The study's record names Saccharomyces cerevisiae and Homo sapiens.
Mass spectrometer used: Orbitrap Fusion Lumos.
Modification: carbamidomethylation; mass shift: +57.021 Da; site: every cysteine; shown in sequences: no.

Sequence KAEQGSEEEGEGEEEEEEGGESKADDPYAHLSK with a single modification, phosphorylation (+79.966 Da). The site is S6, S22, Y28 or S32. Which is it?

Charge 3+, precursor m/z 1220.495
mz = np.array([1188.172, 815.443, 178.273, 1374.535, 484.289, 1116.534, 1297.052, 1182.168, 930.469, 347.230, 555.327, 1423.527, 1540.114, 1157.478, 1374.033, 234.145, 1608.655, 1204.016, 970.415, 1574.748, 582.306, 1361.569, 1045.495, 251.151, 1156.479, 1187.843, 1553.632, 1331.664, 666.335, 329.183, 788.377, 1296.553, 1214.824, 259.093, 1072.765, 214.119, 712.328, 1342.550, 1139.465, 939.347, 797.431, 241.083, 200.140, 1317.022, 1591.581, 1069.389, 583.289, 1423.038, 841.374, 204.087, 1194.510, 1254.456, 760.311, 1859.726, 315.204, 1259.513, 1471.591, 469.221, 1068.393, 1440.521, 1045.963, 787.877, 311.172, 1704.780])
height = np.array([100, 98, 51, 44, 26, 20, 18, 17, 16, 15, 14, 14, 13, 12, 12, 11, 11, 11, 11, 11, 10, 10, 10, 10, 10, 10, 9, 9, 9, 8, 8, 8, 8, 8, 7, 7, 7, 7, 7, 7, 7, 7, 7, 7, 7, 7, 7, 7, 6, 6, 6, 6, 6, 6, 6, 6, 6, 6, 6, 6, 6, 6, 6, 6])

With the modification on S6 there is a fit to y12²⁺ at 666.335, y12 at 1331.664 and y15 at 1574.748; with it on S22 there is not. On the basis of y7 at 815.443, y8 at 930.469 and y10 at 1116.534, the site that fits is S6, not Y28. A modification at S6 accounts for y4 at 484.289, y7 at 815.443 and y10 at 1116.534, whereas one at S32 does not. S6 carries the modification: KAEQGS(+79.97)EEEGEGEEEEEEGGESKADDPYAHLSK.

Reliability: 99%
Fragment matches: 200.140: b2, 234.145: y2, 241.083: EE-H2O internal, 251.151: HL internal, 259.093: EE internal, 311.172: b3-H2O, 329.183: b3, 347.230: y3, 469.221: PYAH internal, 484.289: y4, 555.327: y5, 582.306: PYAHL internal, 583.289: b6-H3PO4, 666.335: y12²⁺, 712.328: b7-H3PO4, 787.877: y15²⁺, 788.377: y15²⁺+i, 797.431: y7-H2O, 815.443: y7, 841.374: b8-H3PO4, 930.469: y8, 939.347: b8, 970.415: b9-H3PO4, 1045.495: y9, 1045.963: y19²⁺, 1068.393: b9, 1069.389: b9+i, 1116.534: y10, 1156.479: b11-H3PO4, 1157.478: b11-H3PO4+i, 1187.843: precursor-H3PO4³⁺, 1194.510: y22-H2O²⁺, 1214.824: precursor-NH3³⁺, 1254.456: b11, 1296.553: y24²⁺, 1297.052: y24²⁺+i, 1331.664: y12, 1342.550: b13-H3PO4, 1374.033: b26-H3PO4²⁺, 1440.521: b13, 1574.748: y15